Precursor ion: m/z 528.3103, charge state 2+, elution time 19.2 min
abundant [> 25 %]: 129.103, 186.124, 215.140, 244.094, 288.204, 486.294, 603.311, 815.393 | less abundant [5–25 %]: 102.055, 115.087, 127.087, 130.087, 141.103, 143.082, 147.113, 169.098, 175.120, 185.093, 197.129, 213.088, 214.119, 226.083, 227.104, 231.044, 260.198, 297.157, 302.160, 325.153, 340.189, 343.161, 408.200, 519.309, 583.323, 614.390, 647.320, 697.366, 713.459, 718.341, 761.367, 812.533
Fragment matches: y1 +K (147.113); y2 +I (260.198); y4 +PE (486.294); y5 +K (614.390); y6 +V (713.459); y7 +V (812.533); b2 +EN (244.094); b3 +V (343.161); y1-18 (129.103); y1-17 (130.087); b2-18 (226.083); b3-18 (325.153); a1 (102.055); parent-18^2 (519.309); int PEI (340.189)
Top candidate: ENVVKPEIK
Assignment confidence: 99%
Modifications: none | Molecular formula: C47H82N12O15 | Monoisotopic mass: 1054.6023 Da | Precursor mass error: +3.6 ppm | Bond coverage: 6 of 8 | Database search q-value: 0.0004 | Source protein: ATP synthase subunit 5, mitochondrial (ATP5, P09457) | Protein's organism: Saccharomyces cerevisiae | Neutral mass: 1054.606 Da

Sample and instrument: The sample originates from Saccharomyces cerevisiae. The sample: material: mitochondria; genotype: wild type; method: Orbitrap Exploris 480, DDA positive mode. Protease used: trypsin. Tandem mass spectra were obtained by HCD.